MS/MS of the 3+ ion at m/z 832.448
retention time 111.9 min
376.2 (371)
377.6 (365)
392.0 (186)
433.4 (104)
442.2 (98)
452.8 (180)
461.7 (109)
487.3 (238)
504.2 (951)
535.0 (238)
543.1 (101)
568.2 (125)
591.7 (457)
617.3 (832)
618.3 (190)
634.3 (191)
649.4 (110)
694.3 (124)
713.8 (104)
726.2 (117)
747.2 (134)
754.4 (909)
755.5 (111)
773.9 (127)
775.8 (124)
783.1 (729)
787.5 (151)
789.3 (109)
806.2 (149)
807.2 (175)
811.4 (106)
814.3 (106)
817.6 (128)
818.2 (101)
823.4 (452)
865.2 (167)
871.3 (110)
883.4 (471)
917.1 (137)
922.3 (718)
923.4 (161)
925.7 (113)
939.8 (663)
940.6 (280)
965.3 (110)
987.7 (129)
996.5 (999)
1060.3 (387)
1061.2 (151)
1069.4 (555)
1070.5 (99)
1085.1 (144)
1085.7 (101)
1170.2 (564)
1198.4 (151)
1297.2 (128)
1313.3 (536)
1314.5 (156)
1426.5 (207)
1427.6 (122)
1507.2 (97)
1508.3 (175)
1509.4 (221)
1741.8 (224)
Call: [TMT6plex]-QYSNTVYLDLWEHLQK[TMT6plex] [0.99]
PTMs: a TMT 6/10/11-plex tag on the N-terminus and a TMT 6/10/11-plex tag on K16 | Theoretical neutral mass: 2494.3262 Da | Explained intensity: 61% | Bond coverage: 9 of 15 | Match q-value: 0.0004 | Protein: Aminopeptidase N (Anpep, P97449) | Location: 507-522 | Protein's organism: Mus musculus | Neutral mass: 2494.322 Da | Order not fixed by the main ion series: Q1-T5, Y7-L8, D9-L10
Identified fragments: 376.2 [y1]; 377.6 [y4^2+]; 442.2 [y5^2+]; 487.3 [y2-NH3]; 504.2 [y2]; 617.3 [y3]; 618.3 [y3 isotope]; 649.4 [y8^2+]; 694.3 [a4]; 713.8 [b10^2+]; 754.4 [y4]; 755.5 [y4 isotope]; 787.5 [y10^2+]; 806.2 [b5-NH3]; 807.2 [b11^2+]; 823.4 [b5]; 871.3 [b12^2+]; 883.4 [y5]; 922.3 [b6]; 923.4 [b6 isotope]; 939.8 [b13^2+]; 987.7 [b14-H2O^2+ or y14^2+]; 996.5 [b14^2+]; 1060.3 [b15^2+]; 1069.4 [y6]; 1070.5 [y6 isotope]; 1198.4 [b8]; 1426.5 [b10]; 1427.6 [b10 isotope]; 1741.8 [b12]

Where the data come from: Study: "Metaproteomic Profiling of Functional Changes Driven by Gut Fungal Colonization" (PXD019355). Source species: Mus musculus. Recorded for this sample: material: jejunal tissue. Enzyme: trypsin. These are CID spectra acquired on Orbitrap Fusion Lumos. Expect fragment mass errors of up to 0.5 m/z.